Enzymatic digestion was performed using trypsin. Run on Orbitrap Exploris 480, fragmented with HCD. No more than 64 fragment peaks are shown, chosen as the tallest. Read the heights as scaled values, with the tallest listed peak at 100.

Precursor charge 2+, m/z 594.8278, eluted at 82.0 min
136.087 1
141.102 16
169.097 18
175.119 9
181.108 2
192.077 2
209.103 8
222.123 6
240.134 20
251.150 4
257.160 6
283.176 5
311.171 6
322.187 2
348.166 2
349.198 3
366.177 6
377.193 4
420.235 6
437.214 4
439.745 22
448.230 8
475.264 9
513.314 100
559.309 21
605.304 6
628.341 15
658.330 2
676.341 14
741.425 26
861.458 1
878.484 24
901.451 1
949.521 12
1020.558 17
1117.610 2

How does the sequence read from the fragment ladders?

The precursor ion (m/z 594.8278, charge 2+) has a neutral mass of 1187.641 Da.

Reading the y ions from the C-terminus, with water plus a proton (19.018) as the start:
y1 175.119: +156.101 = R
y 513.314: +338.195 = a gap of unknown composition
y 628.341: +115.027 = D
y 741.425: +113.084 = L/I
y 878.484: +137.059 = H
y 949.521: +71.037 = A
y 1020.558: +71.037 = A
y 1117.610: +97.052 = P
Last y ion to whole peptide (MH+): 71.04 = A

b ladder, read from the N-terminal end, beginning with a proton (1.007):
b2 169.097: +168.090 = a gap that may be A + P (this step gives no order)
b3 240.134: +71.037 = A
b4 311.171: +71.037 = A
b5 448.230: +137.059 = H
b7 676.341: +228.111 = a gap that may be D + L/I, or E + V, or M + P (this step gives no order)
b9 901.451: +225.110 = a gap that may be P + Q (this step gives no order)
Interval from the last b ion to the full peptide (MH+ less H2O): 269.19 = a gap that may be L/I + R (this step gives no order)

Joining the ladders at b 901.451 and y 175.119: 113.09 = L/I

These steps get as far as APAAHLD(225.110 Da)LR, leaving the gaps open. Leu and Ile weigh the same, so both are written L.

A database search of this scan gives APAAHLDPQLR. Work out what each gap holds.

The gap of 225.110 is PQ, calculated 225.111.
Total: 1187.641 Da calculated, 1187.641 Da from the precursor.

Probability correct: 99%
Fragment annotation: 175.12 y1, 513.31 y4, 628.34 y5, 741.43 y6, 878.48 y7, 439.75 y7(2+), 949.52 y8, 475.26 y8(2+), 1020.56 y9, 1117.61 y10, 559.31 y10(2+), 169.10 b2, 240.13 b3, 311.17 b4, 448.23 b5, 676.34 b7, 901.45 b9, 861.46 y7-NH3, 222.12 b3-H2O, 658.33 b7-H2O, 141.10 a2, 283.18 a4, 420.24 a5, 181.11 int. AH-CO, 209.10 int. AH, 251.15 int. HL, 322.19 int. AHL, 366.18 int. HLD, 377.19 int. PAAH, 437.21 int. AHLD, 605.30 int. PAAHLD